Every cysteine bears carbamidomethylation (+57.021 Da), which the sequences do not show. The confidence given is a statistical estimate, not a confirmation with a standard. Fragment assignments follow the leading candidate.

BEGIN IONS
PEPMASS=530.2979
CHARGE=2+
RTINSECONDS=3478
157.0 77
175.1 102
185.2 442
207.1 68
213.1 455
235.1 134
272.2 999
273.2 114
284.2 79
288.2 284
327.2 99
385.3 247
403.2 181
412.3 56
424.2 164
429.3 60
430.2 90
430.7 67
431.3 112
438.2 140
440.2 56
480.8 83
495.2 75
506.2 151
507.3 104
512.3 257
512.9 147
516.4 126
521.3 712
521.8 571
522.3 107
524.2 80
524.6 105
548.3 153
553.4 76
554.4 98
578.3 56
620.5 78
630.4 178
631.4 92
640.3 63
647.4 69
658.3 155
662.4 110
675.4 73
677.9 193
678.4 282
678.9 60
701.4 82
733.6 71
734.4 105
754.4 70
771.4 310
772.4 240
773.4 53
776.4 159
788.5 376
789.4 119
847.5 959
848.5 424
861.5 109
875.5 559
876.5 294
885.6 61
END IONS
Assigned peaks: 157.0 (y1-H2O); 175.1 (y1); 185.2 (a2); 213.1 (b2); 272.2 (y2); 284.2 (b3); 385.3 (y3); 424.2 (y7(2+)); 480.8 (y8(2+)); 495.2 (b5-NH3); 512.3 (b5); 521.3 (prec-H2O(2+)); 548.3 (y4); 647.4 (a6); 658.3 (b6-NH3); 662.4 (y5); 675.4 (b6); 771.4 (b7-NH3); 776.4 (y6); 788.5 (b7); 789.4 (b7 iso1); 847.5 (y7); 848.5 (y7 iso1); 885.6 (b8)
Possible identities:
- VLANNYIPR: 0.99
Mods: none
Chemical formula: C48H78N14O13
Matched intensity: 54%
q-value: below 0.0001

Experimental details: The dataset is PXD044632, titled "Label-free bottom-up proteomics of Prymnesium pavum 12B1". Source species: Prymnesium parvum. Sample conditions: strain: 12B1; material: lyophilized cell pellet; extract: tryptic peptides (urea/SDS lysate). The digest was prepared with trypsin. Mass spectrometer Orbitrap Fusion, fragmentation CID. MS2 resolution: low (0.5 m/z tolerance).